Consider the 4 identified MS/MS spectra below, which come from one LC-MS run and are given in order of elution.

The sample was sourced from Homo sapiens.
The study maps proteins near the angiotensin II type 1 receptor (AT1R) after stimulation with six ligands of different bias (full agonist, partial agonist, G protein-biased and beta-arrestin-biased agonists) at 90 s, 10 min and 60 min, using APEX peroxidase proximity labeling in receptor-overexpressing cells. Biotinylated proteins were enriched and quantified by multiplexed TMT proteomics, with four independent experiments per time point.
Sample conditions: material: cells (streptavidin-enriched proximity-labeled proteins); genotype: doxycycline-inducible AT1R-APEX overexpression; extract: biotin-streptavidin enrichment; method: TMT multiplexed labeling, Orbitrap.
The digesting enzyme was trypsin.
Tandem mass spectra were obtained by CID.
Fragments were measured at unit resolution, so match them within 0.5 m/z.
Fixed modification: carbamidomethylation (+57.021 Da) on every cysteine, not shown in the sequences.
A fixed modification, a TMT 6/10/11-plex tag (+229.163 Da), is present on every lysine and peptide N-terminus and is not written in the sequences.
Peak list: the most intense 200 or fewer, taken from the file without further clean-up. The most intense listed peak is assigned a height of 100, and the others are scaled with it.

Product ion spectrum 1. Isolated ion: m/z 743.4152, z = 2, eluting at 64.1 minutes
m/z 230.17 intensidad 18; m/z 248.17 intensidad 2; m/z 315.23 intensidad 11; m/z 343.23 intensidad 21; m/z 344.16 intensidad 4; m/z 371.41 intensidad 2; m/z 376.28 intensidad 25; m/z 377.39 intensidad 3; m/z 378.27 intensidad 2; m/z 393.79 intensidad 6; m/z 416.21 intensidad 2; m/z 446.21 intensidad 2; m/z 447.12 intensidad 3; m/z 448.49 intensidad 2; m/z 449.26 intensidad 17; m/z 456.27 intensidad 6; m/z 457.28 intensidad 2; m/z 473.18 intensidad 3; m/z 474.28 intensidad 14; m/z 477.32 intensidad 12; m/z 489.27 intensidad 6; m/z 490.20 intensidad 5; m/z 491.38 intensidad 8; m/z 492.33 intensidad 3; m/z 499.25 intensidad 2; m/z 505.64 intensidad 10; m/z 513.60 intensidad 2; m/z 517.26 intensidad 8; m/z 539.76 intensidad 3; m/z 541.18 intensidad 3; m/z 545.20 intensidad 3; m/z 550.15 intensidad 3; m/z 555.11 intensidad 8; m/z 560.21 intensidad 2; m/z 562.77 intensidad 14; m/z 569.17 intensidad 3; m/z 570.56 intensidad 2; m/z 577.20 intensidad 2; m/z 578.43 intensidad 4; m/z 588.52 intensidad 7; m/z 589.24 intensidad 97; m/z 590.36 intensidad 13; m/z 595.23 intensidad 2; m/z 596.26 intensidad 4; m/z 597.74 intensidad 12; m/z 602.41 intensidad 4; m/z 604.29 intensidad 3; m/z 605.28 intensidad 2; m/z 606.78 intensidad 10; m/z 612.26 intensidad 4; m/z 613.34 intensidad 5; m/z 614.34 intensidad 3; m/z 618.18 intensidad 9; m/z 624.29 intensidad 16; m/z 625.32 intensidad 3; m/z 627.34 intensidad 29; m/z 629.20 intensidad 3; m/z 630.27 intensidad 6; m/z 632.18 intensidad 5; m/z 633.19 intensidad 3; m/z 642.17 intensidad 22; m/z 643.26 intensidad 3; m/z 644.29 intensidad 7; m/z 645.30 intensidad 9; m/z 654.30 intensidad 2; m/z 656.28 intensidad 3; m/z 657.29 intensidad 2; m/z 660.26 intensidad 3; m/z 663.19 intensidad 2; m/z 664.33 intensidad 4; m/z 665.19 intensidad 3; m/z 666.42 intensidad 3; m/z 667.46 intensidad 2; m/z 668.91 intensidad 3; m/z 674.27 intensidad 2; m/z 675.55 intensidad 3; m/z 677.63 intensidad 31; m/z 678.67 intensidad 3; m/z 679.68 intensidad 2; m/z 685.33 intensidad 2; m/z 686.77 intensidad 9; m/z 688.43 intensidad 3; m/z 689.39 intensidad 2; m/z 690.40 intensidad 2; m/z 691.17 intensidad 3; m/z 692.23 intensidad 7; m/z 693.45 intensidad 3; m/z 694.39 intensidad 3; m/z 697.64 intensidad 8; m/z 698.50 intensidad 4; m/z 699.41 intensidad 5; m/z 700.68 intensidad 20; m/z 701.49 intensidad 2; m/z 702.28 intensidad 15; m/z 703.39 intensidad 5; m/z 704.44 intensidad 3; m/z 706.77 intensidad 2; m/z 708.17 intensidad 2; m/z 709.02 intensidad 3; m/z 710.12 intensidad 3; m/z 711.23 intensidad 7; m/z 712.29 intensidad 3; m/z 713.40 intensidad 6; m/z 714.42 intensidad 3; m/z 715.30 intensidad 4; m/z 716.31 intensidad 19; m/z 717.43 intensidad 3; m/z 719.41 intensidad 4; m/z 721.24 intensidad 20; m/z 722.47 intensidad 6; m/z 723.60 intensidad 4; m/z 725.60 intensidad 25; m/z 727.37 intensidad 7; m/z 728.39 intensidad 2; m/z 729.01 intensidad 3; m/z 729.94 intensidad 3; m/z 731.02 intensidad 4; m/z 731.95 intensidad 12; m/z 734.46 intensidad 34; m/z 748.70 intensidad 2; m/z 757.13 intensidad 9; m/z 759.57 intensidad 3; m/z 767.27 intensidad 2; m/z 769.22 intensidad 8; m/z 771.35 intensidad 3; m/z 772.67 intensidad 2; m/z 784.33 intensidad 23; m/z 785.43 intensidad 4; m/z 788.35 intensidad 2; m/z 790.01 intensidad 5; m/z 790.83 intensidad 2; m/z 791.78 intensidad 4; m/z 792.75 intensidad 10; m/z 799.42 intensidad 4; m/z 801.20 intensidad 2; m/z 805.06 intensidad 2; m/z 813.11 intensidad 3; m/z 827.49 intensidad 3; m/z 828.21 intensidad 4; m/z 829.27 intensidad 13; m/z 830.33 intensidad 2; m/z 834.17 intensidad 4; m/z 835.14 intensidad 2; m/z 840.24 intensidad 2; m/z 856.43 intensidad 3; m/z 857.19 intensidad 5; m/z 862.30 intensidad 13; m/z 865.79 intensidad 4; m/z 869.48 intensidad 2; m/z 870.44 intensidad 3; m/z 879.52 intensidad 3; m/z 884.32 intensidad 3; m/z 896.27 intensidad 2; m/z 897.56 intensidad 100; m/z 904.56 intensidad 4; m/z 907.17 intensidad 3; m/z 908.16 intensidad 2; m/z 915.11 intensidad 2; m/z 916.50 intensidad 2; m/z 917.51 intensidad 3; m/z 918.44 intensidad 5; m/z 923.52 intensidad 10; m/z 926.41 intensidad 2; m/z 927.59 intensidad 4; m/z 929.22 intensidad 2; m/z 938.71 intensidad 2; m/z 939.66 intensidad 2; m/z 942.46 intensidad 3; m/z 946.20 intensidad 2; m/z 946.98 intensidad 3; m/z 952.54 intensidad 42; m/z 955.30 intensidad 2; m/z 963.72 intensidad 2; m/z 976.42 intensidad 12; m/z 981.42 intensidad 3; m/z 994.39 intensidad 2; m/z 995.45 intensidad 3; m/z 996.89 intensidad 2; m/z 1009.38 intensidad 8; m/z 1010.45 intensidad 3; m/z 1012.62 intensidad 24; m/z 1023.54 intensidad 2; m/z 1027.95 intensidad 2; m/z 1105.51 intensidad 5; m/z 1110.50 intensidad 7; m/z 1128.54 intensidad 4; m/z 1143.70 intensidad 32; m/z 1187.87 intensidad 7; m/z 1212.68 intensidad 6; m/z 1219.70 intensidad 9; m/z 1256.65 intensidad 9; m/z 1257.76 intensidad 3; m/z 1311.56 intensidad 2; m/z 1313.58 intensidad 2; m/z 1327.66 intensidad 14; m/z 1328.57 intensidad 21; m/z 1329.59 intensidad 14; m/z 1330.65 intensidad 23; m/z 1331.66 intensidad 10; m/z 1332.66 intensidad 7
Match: LMDLCFTK 99%
Marked peaks: a1+ (315.23), b1+ (343.23), y1+ (376.28), y1+ 13C (377.39), y5++ (449.26), b2-H2O+ (456.27), b2-H2O+ 13C (457.28), b2+ (474.28), y2+ (477.32), b3+ (589.24), b3+ 13C (590.36), y3+ (624.29), y3+ 13C (625.32), b4+ (702.28), b4+ 13C (703.39), parent-H2O++ (734.46), y4+ (784.33), y4+ 13C (785.43), b5+ (862.30), y5+ (897.56), y6+ (1012.62), b7+ (1110.50), y7+ (1143.70)

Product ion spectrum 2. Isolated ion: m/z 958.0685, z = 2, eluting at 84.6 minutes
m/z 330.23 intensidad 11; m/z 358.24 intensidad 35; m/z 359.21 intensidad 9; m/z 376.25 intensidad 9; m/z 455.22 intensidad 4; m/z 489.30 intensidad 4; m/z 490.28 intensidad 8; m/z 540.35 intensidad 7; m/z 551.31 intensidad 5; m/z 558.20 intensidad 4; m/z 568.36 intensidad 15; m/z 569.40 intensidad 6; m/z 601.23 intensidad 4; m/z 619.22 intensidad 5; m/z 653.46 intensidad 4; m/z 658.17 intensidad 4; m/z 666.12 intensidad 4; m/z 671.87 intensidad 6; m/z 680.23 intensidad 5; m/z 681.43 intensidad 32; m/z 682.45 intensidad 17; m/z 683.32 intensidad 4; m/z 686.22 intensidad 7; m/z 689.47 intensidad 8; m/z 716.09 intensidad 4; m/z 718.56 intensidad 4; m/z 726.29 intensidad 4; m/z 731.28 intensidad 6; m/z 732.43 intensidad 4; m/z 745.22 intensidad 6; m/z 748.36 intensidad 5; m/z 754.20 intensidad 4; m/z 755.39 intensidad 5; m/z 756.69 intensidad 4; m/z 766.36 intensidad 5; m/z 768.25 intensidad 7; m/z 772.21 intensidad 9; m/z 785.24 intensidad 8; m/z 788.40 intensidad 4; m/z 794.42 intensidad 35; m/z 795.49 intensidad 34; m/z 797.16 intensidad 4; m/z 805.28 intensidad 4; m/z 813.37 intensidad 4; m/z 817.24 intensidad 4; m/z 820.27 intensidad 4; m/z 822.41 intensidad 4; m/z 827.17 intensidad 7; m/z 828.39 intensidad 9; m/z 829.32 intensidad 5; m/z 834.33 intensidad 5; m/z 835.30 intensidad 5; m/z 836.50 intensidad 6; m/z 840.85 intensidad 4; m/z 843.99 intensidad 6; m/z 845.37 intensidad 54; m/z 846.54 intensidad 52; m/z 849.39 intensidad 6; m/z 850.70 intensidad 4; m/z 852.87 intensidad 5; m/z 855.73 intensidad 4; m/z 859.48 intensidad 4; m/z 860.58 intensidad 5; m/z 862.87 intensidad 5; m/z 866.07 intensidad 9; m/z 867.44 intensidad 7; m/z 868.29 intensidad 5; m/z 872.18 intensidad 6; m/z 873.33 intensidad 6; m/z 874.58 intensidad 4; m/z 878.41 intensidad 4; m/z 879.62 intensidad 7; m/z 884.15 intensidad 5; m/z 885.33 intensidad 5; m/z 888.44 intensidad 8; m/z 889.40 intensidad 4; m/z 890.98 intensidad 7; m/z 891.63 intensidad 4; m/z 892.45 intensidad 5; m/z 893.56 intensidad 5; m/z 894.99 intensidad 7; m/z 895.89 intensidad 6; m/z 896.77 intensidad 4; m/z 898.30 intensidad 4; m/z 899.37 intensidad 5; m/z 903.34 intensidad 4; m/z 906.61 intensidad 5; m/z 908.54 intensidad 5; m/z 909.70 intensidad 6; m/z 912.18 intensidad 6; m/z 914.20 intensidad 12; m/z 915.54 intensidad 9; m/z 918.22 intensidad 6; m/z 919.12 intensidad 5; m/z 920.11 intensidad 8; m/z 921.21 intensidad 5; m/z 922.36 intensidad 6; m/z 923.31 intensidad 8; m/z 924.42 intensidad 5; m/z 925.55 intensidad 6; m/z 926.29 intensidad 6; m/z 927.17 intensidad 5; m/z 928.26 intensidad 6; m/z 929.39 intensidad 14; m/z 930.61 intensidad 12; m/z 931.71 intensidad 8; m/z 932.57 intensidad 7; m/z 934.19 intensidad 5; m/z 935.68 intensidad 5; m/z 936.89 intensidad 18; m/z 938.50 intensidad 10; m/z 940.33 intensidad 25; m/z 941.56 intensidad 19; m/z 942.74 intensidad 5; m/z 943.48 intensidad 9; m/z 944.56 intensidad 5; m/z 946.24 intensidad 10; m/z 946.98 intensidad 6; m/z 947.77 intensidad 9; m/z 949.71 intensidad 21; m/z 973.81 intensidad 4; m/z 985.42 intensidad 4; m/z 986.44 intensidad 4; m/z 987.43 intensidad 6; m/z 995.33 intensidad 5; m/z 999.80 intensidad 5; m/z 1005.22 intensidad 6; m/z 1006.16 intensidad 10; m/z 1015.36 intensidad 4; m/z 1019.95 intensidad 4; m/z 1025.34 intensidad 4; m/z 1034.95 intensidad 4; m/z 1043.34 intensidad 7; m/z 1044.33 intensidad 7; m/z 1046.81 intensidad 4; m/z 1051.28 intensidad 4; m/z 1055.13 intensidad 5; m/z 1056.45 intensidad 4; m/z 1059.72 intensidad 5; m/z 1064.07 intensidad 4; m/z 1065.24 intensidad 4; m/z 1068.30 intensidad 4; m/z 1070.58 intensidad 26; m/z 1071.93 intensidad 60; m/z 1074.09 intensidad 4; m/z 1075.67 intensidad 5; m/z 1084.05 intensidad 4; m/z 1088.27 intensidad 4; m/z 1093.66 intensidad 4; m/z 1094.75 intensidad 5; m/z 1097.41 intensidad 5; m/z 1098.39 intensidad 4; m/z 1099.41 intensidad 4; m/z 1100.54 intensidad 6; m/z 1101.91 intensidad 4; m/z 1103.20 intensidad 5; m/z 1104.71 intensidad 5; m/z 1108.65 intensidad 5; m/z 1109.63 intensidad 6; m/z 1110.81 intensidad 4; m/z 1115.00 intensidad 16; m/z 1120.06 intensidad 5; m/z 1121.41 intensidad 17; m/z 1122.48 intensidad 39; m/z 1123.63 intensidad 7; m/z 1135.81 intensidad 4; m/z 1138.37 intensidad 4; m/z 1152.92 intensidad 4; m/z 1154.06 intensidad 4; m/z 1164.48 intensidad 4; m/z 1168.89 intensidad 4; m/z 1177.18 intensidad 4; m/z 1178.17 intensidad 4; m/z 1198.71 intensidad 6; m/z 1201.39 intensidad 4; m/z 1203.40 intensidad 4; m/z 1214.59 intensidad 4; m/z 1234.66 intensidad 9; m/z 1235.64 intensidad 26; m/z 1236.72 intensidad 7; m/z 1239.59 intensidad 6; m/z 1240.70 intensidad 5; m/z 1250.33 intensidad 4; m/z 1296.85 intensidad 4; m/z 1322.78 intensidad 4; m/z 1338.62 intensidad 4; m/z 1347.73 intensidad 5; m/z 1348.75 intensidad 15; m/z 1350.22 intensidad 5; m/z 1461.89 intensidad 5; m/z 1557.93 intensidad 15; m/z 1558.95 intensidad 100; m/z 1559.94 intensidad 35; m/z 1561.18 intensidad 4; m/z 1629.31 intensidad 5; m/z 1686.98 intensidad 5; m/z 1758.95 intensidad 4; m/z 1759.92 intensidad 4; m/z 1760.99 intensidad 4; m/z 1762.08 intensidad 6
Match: QPILIYIPPYAELR 90%
Marked peaks: a1+ (330.23), b1+ (358.24), b1+ 13C (359.21), b2+ (455.22), a3+ (540.35), b3-NH3+ (551.31), b3+ (568.36), b3+ 13C (569.40), b4+ (681.43), b4+ 13C (682.45), y6+ (748.36), b5+ (794.42), y7-NH3+ (828.39), y7-NH3+ 13C (829.32), y7+ (845.37), a6+ (929.39), b6-NH3+ or y8-H2O+ (940.33), b7+ (1070.58), y9+ (1121.41), y10+ (1234.66), y11+ (1347.73), y13+ (1557.93)

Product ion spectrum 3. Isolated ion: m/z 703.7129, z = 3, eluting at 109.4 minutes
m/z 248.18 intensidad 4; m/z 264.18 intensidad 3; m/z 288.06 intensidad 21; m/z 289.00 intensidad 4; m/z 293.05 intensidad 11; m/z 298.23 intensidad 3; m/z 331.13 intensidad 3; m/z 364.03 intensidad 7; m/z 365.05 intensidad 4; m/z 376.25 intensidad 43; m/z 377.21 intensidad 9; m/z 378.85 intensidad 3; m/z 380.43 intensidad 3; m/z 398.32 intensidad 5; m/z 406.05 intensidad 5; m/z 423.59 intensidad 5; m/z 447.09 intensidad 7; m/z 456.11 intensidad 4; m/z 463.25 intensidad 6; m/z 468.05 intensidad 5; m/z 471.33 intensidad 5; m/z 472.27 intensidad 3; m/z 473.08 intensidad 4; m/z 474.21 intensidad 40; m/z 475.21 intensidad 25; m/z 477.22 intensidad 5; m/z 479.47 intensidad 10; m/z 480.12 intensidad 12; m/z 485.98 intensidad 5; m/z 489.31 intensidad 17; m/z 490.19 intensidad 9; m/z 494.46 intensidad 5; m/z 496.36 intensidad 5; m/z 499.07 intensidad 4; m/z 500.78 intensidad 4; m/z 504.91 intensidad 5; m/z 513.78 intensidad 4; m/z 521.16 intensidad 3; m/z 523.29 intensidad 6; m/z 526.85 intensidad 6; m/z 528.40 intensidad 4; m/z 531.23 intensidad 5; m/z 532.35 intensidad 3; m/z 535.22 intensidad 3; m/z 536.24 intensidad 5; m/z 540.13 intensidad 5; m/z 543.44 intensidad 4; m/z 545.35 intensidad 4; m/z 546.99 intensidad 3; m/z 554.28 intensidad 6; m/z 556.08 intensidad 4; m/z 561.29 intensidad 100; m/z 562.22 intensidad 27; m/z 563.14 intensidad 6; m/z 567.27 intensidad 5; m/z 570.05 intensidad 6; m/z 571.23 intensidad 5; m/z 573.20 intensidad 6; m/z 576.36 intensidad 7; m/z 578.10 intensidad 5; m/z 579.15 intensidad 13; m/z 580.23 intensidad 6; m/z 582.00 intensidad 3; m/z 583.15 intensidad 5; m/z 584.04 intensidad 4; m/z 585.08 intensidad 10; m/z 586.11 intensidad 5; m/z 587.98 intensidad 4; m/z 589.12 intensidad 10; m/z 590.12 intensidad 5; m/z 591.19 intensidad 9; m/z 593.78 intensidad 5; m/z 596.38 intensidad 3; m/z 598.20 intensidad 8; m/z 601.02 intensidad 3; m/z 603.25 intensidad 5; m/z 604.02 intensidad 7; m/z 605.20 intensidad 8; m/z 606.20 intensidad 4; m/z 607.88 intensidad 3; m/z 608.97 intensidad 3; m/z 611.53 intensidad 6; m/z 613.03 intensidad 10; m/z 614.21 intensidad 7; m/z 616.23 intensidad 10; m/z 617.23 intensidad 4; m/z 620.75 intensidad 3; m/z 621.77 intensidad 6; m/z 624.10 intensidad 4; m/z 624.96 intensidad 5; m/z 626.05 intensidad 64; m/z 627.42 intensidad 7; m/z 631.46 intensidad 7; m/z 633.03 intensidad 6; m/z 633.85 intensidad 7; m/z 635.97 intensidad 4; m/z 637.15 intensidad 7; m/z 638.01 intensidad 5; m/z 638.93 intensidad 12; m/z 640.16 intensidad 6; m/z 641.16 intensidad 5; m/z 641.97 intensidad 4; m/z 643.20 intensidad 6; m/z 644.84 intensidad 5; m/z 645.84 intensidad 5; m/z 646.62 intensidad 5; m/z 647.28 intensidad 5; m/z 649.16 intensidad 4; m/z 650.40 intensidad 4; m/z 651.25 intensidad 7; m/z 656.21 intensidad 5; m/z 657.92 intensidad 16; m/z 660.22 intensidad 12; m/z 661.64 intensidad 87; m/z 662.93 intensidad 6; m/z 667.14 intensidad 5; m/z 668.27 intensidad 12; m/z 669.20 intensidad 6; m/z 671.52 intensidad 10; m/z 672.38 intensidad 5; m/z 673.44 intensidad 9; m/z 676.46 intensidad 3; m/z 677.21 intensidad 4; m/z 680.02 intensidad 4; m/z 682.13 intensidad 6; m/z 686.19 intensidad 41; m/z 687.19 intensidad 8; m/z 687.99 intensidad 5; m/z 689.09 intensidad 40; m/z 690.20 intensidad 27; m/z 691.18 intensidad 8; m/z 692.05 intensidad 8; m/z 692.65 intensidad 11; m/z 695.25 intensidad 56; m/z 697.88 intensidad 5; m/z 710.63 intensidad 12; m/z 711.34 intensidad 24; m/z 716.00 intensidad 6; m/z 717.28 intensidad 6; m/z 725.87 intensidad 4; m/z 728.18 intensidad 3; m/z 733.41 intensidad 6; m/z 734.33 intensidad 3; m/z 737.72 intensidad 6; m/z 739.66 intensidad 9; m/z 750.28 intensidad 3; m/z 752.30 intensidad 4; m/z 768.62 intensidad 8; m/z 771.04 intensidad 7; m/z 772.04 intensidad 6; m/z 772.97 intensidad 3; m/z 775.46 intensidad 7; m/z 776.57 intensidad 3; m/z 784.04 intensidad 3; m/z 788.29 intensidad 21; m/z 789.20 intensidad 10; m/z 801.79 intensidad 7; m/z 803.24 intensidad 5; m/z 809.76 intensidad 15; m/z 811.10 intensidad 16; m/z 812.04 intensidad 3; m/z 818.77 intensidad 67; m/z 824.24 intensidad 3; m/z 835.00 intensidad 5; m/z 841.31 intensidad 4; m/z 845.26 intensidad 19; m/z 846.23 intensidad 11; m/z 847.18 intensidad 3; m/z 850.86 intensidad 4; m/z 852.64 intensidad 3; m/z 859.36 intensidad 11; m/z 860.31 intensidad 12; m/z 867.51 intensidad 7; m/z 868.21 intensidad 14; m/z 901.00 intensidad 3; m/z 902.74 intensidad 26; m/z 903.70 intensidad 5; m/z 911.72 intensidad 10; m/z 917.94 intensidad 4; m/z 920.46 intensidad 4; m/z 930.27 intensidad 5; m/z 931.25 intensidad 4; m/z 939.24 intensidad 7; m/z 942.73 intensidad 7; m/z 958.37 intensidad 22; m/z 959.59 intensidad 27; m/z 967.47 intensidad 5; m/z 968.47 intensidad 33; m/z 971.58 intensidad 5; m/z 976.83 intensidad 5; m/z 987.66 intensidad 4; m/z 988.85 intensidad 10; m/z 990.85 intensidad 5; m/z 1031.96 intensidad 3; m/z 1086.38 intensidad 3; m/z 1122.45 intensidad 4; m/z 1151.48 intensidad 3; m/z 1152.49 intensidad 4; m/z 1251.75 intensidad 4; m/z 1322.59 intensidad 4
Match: FPEIELYEAVQSWLR 99%
Marked peaks: y2+ (288.06), y3+ or b2+ (474.21), y4+ or b7++ (561.29), b3+ (603.25), b8++ (626.05), b9++ (661.64), y5+ (689.09), b10++ (710.63), y6+ (788.29), y6+ 13C (789.20), y13++ or b12++ (818.77), b5+ (845.26), b5+ 13C (846.23), y7+ (859.36), b13++ (911.72), b6+ (958.37), b14++ (968.47), y9+ (1151.48)

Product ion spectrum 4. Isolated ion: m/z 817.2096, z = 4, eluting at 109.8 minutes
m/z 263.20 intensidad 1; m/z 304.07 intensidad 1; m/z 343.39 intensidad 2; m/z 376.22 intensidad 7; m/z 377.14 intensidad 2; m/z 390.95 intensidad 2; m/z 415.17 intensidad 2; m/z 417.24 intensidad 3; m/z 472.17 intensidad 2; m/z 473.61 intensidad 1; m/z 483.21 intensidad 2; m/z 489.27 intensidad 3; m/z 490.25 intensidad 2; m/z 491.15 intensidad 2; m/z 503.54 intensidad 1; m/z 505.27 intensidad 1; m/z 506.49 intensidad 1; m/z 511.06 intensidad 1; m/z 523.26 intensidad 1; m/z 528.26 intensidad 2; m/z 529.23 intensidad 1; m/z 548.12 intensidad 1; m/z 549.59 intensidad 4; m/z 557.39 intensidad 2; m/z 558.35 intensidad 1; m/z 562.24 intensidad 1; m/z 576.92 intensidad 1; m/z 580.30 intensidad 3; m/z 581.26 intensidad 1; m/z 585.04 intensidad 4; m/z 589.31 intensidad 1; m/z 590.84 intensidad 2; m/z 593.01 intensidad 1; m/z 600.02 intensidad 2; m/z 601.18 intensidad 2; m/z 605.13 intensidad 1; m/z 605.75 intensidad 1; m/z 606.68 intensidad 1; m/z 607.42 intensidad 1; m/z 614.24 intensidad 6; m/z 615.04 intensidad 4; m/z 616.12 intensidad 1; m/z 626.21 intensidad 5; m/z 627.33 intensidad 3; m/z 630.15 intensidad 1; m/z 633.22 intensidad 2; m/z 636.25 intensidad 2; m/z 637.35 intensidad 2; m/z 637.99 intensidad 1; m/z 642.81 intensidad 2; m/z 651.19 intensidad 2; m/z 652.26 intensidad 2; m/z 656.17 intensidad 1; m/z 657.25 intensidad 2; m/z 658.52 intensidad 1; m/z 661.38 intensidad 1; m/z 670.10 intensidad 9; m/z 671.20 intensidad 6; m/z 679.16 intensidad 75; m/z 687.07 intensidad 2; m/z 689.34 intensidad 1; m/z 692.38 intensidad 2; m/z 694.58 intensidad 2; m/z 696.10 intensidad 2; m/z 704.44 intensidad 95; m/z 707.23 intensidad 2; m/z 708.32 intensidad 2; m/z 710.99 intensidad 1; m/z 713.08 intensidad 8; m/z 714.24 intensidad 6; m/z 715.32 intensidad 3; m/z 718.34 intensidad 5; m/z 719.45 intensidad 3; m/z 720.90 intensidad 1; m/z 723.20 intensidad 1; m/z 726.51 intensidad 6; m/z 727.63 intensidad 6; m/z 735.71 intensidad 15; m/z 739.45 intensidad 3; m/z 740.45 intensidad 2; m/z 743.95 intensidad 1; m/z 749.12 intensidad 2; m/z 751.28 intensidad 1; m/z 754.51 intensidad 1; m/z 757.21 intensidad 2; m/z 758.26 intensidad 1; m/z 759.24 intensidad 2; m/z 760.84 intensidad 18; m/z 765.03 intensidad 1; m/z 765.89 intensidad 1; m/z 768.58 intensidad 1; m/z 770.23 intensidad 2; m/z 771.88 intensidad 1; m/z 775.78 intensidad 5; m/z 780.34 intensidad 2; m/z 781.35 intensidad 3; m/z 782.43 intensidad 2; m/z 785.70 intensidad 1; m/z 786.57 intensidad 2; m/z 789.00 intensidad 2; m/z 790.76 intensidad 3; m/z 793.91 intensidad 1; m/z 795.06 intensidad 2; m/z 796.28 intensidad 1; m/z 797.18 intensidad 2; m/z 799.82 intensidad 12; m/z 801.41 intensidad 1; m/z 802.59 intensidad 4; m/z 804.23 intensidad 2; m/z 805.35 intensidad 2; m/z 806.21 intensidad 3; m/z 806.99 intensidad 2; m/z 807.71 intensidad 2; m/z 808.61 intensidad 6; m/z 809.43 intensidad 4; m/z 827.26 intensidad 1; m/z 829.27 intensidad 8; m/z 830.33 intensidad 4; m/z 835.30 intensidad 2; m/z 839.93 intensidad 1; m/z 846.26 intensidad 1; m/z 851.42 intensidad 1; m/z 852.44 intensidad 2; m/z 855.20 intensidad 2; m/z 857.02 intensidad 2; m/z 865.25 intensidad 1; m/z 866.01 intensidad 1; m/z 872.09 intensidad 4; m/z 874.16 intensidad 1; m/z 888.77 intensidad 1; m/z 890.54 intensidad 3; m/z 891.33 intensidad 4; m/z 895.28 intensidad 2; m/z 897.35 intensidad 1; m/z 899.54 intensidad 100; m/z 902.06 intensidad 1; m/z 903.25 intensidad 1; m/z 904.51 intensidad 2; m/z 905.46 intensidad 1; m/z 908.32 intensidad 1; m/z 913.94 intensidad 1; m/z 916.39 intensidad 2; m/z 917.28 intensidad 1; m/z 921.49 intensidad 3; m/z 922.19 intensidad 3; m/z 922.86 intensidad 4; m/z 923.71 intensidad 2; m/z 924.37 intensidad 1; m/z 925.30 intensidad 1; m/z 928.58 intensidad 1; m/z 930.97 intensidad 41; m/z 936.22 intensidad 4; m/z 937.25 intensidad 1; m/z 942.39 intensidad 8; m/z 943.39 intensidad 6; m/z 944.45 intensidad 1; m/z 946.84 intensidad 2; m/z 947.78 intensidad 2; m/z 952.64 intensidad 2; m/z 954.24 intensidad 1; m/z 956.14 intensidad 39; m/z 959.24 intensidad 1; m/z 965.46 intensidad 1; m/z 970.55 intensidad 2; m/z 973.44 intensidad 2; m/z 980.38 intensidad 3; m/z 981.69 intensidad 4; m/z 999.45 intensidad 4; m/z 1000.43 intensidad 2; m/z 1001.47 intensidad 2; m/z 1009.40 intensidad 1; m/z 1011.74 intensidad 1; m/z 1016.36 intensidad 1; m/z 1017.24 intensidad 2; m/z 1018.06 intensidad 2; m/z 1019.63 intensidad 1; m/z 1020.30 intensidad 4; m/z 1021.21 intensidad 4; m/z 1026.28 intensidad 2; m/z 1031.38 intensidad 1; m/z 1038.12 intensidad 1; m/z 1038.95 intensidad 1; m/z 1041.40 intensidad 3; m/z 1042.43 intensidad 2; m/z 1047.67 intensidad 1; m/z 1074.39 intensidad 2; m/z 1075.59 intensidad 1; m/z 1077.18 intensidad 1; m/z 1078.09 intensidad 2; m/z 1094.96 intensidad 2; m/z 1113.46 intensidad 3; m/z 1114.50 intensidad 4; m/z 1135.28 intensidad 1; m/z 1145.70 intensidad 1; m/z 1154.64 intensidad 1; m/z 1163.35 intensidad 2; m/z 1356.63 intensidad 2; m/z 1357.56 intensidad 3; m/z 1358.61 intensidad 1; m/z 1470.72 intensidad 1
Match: LEELDLGNNEIYNLPESIGALLHLK 90%
Marked peaks: y1+ (376.22), y1+ 13C (377.14), y2+ (489.27), b3+ (601.18), y3+ (626.21), b10++ (679.16), b11++ (735.71), y4+ (739.45), y12++ (760.84), b5+ (829.27), b5+ 13C (830.33), b14++ (930.97), b6+ (942.39), b6+ 13C (943.39), b7+ (999.45), b7+ 13C (1000.43), b8+ (1113.46), b10+ (1356.63)